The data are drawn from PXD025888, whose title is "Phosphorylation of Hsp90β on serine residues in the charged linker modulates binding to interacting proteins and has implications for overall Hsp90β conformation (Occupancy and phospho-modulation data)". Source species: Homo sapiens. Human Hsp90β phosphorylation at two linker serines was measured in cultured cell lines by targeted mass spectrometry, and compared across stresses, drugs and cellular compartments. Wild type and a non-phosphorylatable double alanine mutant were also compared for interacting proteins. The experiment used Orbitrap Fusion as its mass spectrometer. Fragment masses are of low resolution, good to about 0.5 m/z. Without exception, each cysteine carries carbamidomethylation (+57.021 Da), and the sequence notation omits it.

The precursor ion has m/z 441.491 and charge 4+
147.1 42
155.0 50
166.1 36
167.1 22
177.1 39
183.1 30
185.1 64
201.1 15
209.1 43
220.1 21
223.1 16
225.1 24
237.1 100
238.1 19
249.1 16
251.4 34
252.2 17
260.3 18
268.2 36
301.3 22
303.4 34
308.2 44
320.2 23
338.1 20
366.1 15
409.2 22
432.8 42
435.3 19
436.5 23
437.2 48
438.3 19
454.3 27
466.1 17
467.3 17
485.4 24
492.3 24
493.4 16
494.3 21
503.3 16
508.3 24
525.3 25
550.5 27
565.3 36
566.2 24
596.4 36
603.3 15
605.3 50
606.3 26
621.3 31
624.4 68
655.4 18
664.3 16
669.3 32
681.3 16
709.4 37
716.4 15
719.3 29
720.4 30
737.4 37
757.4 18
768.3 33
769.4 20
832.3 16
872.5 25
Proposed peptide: VHAEQVLNDK(+8)ESHIK(+8) (confidence 0.99)
Formula: C63[13C]12H123N19[15N]4O25 | Bonds covered: 12 of 14 | Protein's organism: Homo sapiens | Neutral mass: 1761.935 Da | Stretches of unproven order: E4-Q5, S12-H13
Interpreted peaks:
* 155.0 = y1
* 209.1 = a2
* 237.1 = b2
* 268.2 = y2
* 308.2 = b3
* 409.2 = a4
* 492.3 = y4
* 494.3 = y8²⁺
* 550.5 = y9²⁺
* 565.3 = b5
* 603.3 = y5-H2O
* 621.3 = y5
* 664.3 = b6
* 757.4 = y6
* 832.3 = y14²⁺
* 872.5 = y7